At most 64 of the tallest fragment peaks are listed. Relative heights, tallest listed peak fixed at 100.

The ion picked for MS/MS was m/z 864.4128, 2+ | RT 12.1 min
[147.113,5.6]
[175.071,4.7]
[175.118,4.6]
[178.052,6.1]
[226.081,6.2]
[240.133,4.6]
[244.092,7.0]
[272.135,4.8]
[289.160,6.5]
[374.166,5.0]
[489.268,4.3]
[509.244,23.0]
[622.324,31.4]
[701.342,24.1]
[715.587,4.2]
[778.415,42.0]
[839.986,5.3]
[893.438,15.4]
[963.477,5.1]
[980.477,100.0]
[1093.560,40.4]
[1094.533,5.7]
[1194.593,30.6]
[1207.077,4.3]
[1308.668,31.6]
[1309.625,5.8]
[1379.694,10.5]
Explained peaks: y1 = 175.118, y2 = 289.160, y4 = 509.244, y5 = 622.324, y7 = 778.415, y8 = 893.438, y9 = 980.477, y10 = 1093.560, y11 = 1194.593, y12 = 1308.668, y13 = 1379.694, b2 = 175.071, y2-NH3 = 272.135, b3-H2O = 244.092, int. SANT = 374.166
Possible identities:
1. SSSSANTISDGVLGYNR (99%)
Chemical formula: C70H114N22O29 | Monoisotopic mass: 1726.8122 Da | Intensity explained: 81% | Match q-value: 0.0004 | Protein match: EGF-like domain-containing protein (DDB_G0270488, Q55E77) | Protein positions: 854-870 | Measured neutral mass: 1726.811 Da | Order taken from the database: G11-V12, G14-Y15

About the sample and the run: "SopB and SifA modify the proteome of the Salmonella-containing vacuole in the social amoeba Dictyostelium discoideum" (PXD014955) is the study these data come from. The study's record names Dictyostelium discoideum and Salmonella enterica subsp. enterica serovar Typhimurium str. 14028S. Vacuole-enriched fractions run on NuPAGE 4-12% gel, each lane cut into 10 slices, reduced, alkylated, in-gel trypsin digestion, C18 desalting; nano-LC (EASY-nLC 1000, 15 cm C18, 30 min gradient) on Q Exactive Plus, DDA top-10 HCD. Sample conditions: fraction: gel slice 3. The protein sample was treated with trypsin for digestion. The experiment used HCD for fragmentation.